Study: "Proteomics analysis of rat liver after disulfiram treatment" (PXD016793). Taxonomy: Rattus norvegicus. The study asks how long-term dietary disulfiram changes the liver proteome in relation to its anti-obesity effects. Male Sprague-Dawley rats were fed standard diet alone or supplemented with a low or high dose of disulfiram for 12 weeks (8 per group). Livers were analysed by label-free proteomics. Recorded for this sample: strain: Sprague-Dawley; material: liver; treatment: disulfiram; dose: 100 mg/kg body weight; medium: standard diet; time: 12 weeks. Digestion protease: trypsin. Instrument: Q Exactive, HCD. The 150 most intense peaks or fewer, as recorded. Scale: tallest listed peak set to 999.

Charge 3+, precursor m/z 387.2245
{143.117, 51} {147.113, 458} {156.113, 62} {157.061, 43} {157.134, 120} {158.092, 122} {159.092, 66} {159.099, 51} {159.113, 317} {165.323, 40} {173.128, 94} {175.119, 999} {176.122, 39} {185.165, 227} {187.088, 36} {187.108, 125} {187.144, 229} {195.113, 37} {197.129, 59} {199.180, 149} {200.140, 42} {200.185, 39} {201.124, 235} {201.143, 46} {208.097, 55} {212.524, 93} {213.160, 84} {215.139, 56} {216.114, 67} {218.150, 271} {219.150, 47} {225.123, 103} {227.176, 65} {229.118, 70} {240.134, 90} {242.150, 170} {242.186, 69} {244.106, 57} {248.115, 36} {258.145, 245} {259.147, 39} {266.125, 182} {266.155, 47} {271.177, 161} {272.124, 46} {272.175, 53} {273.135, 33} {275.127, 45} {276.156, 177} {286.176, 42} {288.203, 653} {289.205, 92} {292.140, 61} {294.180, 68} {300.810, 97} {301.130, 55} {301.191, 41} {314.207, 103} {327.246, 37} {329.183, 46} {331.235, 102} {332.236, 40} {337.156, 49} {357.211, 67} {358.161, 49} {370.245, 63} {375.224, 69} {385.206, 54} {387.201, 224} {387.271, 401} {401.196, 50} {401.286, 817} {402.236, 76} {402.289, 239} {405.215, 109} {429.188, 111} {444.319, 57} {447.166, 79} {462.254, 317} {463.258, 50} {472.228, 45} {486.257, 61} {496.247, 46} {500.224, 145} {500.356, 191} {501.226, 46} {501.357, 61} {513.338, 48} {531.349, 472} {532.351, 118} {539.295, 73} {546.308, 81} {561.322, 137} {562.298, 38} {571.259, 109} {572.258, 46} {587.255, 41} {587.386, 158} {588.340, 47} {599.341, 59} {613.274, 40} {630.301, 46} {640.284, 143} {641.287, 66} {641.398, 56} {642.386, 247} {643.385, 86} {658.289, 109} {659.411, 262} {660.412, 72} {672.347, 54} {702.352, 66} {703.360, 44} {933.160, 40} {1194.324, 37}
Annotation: y1 = 147.11, y2 = 276.16, y3 = 375.22, y4 = 462.25, y5 = 561.32, b2 = 242.19, b3 = 357.21, b5 = 599.34, y2-H2O = 258.15, y2-H2O+i = 259.15, y4+i = 463.26
Interpretation: LKDLEVSVEK
Confidence: 90%
Alternatives: none
Mods: none; Elemental formula: C51H90N12O18; Calculated monoisotopic mass: 1158.6496 Da; Precursor error: +1.8 ppm; Bond coverage: 7 of 9; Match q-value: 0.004; Precursor neutral mass: 1158.652 Da; Order taken from the database: L1-K2, L4-E5
Further peaks fit a co-eluting peptide: AGHYAASVIIR [z=3] - y1 = 175.12, b3 = 266.13, y2 = 288.20, y3 = 401.29, b4 = 429.19, b5 = 500.22, y4 = 500.36, b6 = 571.26, y5 = 587.39